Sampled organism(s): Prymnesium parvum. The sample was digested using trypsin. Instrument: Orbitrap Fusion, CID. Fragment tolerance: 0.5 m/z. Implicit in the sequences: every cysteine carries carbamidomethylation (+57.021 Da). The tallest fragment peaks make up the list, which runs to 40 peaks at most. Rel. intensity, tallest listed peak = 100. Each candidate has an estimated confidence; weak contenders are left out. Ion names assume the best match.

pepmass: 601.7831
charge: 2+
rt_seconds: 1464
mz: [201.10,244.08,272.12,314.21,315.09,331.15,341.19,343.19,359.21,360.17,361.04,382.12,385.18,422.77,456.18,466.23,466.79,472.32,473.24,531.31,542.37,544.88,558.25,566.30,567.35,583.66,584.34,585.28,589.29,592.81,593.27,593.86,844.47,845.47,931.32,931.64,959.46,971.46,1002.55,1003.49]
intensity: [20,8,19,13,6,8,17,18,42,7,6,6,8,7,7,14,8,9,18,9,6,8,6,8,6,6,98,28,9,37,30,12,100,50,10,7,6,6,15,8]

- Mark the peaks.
  y5 at 589.29 | y8 +PGT at 844.47 | y8^2 at 422.77 | y9 +S at 931.32 | y9^2 at 466.23 | y10 +A at 1002.55 | y11^2 +E at 566.30 | b2 +AE at 201.10 | b3 +A at 272.12 | b4 +S at 359.21 | b5 +P at 456.18 | b10 at 971.46 | y3-18 at 343.19 | b4-18 at 341.19 | a3 at 244.08 | a4 at 331.15 | precursor-18^2 at 592.81 | b4 13C at 360.17 | y8 13C at 845.47 | y10 13C at 1003.49

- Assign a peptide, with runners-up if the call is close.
  AEASPGTEVEGR - almost certain